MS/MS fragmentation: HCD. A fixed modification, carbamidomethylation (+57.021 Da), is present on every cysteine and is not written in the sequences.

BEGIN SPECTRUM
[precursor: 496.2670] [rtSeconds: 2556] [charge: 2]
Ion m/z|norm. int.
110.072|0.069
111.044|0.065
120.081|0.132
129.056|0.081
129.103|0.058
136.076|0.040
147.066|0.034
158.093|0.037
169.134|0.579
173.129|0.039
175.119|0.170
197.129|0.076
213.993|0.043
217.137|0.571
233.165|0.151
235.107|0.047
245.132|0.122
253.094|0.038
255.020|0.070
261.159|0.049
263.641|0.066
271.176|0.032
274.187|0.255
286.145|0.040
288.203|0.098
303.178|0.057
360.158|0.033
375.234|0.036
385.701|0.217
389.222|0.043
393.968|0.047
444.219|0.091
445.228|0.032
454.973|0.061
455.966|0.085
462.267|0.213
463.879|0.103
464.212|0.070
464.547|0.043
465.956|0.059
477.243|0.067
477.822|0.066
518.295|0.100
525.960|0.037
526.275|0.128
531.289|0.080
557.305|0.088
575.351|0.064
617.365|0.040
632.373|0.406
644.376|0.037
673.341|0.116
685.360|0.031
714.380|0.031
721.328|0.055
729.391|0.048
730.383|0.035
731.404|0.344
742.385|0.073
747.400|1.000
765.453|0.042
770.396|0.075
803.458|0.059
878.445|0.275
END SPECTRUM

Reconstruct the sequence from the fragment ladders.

Precursor m/z 496.2670, charge 2+, neutral mass 990.519 Da.

In the y series, reading runs from the C-terminus and begins at water plus a proton (19.018):
y1 175.119: +156.101 = R
y2 288.203: +113.084 = L/I
y3 375.234: +87.031 = S
y4 462.267: +87.033 = S
y5 575.351: +113.084 = L/I
y6 632.373: +57.022 = G
y7 747.400: +115.027 = a mass that would fit D
y8 878.445: +131.045 = M
Going from the last y ion to the whole peptide (MH+): 113.08 = L/I

b series, N-terminal residue first, counted from a proton (1.007):
b2 245.132: +244.125 = a gap that could be F + P, or L/I + M
b3 360.158: +115.026 = a mass that would fit D

That gives LM<115.026>GLSSLR; these steps do not settle the rest. Mass does not tell L from I, so L stands for either.

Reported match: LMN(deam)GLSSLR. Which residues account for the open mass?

Gap 115.026 -> N(deam) (115.027)
Whole peptide: calculated 990.517 Da, measured 990.519.

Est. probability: 99%
Identified fragments: 175.119 is y1+ | 288.203 is y2+ | 375.234 is y3+ | 462.267 is y4+ | 575.351 is y5+ | 632.373 is y6+ | 747.400 is y7+ | 878.445 is y8+ | 245.132 is b2+ | 360.158 is b3+ | 158.093 is y1-NH3+ | 271.176 is y2-NH3+ | 729.391 is y7-H2O+ | 217.137 is a2+